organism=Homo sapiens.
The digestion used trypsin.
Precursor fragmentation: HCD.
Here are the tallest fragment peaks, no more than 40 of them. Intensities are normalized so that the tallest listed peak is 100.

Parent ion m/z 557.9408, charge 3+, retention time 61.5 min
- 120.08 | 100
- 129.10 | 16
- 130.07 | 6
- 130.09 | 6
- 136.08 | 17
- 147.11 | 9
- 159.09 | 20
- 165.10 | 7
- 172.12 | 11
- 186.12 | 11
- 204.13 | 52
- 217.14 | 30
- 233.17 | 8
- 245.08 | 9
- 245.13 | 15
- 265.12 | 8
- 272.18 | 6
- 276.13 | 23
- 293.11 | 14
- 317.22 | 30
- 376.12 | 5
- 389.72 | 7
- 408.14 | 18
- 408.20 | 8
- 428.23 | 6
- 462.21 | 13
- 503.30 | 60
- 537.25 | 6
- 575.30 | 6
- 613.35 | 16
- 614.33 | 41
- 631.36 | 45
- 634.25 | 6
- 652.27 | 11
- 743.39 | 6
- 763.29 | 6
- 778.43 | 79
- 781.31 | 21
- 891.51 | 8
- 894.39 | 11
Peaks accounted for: 147.11 [y1 +K] | 204.13 [y2 +G] | 317.22 [y3 +L] | 503.30 [y4 +W] | 631.36 [y5 +Q] | 778.43 [y6 +F] | 389.72 [y6^2+] | 891.51 [y7 +L] | 245.13 [b2 +ML] | 408.20 [b3 +Y] | 652.27 [b5 +Q[+0.9840]D] | 781.31 [b6 +E] | 894.39 [b7 +L] | 129.10 [y1-H2O] | 130.09 [y1-NH3] | 186.12 [y2-H2O] | 614.33 [y5-NH3] | 634.25 [b5-H2O] | 217.14 [a2] | 245.08 [int(Q[+0.9840]D)] | 265.12 [int(YQ[+0.9840]-CO)] | 276.13 [int(FQ)] | 293.11 [int(YQ[+0.9840])] | 408.14 [int(YQ[+0.9840]D)] | 428.23 [int(QWL)] | 462.21 [int(FQW)] | 575.30 [int(LFQW)] | 120.08 [imm(F)] | 136.08 [imm(Y)] | 159.09 [imm(W)]
Sequences that fit:
1. MLYQ[+0.9840]DELFQWLGK (0.99)
Molecular formula: C79H114N16O22S | Mass error: -0.5 ppm | Share of listed intensity explained: 90% | Source protein: Thyrotropin-releasing hormone-degrading ectoenzyme (TRHDE, Q9UKU6) | Protein positions: 1053-1065 | Protein's organism: Homo sapiens | Observed mass: 1670.801 Da | Residues whose order the peaks leave open: M1-L2, Q4-D5